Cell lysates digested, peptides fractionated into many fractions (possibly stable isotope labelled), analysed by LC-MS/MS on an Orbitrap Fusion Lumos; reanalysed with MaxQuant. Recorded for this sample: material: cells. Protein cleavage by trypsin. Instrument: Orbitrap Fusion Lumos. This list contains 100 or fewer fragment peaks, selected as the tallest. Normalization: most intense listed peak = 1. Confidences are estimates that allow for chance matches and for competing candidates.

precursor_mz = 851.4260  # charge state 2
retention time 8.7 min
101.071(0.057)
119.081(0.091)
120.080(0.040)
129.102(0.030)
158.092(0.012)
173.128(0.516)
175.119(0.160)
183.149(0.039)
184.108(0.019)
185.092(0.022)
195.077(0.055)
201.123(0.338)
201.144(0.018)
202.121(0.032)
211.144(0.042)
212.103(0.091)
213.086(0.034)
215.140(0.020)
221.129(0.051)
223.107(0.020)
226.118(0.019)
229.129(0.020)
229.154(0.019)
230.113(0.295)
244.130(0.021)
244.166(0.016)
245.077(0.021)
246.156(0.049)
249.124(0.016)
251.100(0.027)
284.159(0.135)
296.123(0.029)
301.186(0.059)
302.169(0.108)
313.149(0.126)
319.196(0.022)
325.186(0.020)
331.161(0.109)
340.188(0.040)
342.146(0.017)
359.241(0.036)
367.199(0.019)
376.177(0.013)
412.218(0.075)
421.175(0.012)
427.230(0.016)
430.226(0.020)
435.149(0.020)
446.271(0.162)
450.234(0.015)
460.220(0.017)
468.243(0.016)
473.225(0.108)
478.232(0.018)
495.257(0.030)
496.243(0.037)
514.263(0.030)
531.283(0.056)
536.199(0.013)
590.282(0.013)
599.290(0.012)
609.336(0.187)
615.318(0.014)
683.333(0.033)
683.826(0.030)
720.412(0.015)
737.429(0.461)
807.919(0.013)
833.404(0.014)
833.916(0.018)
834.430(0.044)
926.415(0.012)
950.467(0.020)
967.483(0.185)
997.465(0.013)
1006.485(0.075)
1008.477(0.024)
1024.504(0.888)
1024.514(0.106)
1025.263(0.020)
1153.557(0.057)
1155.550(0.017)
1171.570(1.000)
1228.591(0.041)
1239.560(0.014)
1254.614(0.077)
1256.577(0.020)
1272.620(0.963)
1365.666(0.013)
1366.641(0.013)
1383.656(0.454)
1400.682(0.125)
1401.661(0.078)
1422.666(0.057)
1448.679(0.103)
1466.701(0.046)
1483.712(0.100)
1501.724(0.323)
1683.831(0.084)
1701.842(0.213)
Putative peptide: SLTQTFGDDKYSLAR (99%)
Precursor error: +0.3 ppm | Explained intensity: 80% | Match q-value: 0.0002 | Observed mass: 1700.837 Da | Residues whose order the peaks leave open: S1-L2
Annotation:
1171.570: y10
1272.620: y11
1024.504: y9
173.128: a2
737.429: y6
1383.656: y12-NH3
201.123: b2
1501.724: y13
230.113: TQ internal
1701.842: prec
609.336: y5
967.483: y8
446.271: y4
175.119: y1
284.159: b3-H2O
313.149: TQT-H2O internal
1400.682: y12
331.161: TQT internal
302.169: b3
1483.712: y13-H2O
212.103: TQ-H2O internal
1254.614: y11-H2O
412.218: b4-H2O
1006.485: y9-H2O
1153.557: y10-H2O
101.071: imm. Q
221.129: TF-CO internal
246.156: y2
120.080: imm. F
359.241: y3
251.100: YS internal
244.130: DK internal
215.140: LT internal
430.226: b4
229.129: y2-NH3
223.107: YS-CO internal
1256.577: b11
435.149: FGDD internal
478.232: TQTF internal
249.124: TF internal
1239.560: b11-NH3
158.092: y1-NH3